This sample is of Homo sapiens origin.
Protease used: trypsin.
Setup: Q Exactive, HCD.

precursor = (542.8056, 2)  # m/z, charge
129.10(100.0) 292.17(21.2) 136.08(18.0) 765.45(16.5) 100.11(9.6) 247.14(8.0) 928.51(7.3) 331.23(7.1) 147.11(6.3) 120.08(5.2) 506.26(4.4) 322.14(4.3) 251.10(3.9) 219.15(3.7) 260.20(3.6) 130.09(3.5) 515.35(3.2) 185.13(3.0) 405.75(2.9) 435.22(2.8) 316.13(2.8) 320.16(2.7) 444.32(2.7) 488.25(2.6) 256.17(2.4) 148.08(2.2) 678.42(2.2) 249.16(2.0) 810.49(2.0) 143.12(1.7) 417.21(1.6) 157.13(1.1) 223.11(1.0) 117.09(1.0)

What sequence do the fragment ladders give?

The precursor at m/z 542.8056, charge 2+, has a neutral mass of 1083.597 Da.

From a start of water plus a proton (19.018), the y ions read from the C-terminal end:
y1 147.11: +128.09 = K
y2 260.20: +113.09 = L/I
y3 331.23: +71.03 = A
y4 444.32: +113.09 = L/I
y5 515.35: +71.03 = A
y6 678.42: +163.07 = Y
y7 765.45: +87.03 = S
y8 928.51: +163.06 = Y
Between the last y ion and the whole peptide (MH+): 156.09 = V with the terminal +57.02

The peptide matched here is [Carbamidomethyl]-VYSYALALK; its mass is calculated as 1083.596 Da. The ladders do not distinguish L from I.

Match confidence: 0.85
What each peak is: a1 = 129.10, y1-NH3 = 130.09, immonium Y = 136.08, y1 = 147.11, int(AL-CO) = 157.13, int(AL) = 185.13, int(YS-CO) = 223.11, int(YS) = 251.10, int(ALA) = 256.17, y2 = 260.20, a2 = 292.17, b2 = 320.16, int(SYA) = 322.14, y3 = 331.23, int(SYAL) = 435.22, y4 = 444.32, y5 = 515.35, y6 = 678.42, y7 = 765.45, y8 = 928.51